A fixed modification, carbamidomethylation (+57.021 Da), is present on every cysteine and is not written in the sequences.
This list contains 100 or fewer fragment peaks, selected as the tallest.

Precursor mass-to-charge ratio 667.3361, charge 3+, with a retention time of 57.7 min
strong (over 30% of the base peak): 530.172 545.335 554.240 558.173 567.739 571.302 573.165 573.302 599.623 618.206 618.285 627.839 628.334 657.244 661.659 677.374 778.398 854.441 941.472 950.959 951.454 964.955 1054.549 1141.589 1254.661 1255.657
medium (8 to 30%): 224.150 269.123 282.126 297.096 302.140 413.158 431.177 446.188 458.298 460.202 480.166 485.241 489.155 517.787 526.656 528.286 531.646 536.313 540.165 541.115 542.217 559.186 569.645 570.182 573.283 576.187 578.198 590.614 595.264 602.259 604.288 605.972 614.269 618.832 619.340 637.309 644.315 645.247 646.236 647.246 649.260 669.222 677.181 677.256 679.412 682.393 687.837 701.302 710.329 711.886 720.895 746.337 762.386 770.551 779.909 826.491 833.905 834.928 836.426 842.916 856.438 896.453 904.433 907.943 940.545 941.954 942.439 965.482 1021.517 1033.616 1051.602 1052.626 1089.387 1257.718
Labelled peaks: EDSV internal (431.177), y4 (458.298), b5-18 (542.217), y5 (545.335), y11^2 (571.302), y12-18^2 (618.832), y12^2 (627.839), precursor-17^3 (661.659), y13^2 (677.374), y6 (682.393), y14-18^2 (711.886), y14^2 (720.895), b7 (746.337), y15^2 (778.398), y16-18^2 (833.905), y8-18 (836.426), y16^2 (842.916), y8 (854.441), b18-18^2 (904.433), y17-17^2 (907.943), y9 (941.472), y18-18^2 (941.954), y18-17^2 (942.439), y18^2 (950.959), y18^2 13C (951.454), y10 (1054.549), y11 (1141.589), y12 (1254.661), y12 13C (1255.657)
Rank 1: VS[Dehydrated]FEDSVISLSGDHSIIGR
Conf.: tentative, 60%
Other contenders: VSFE[Dehydrated]DSVISLSGDHSIIGR [speculative, 25%]
Precursor neutral mass: 1998.986 Da

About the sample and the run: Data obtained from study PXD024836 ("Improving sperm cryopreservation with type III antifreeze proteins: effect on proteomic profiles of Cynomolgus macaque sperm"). Digestion of the proteins employed trypsin. Spectrometer: timsTOF Pro.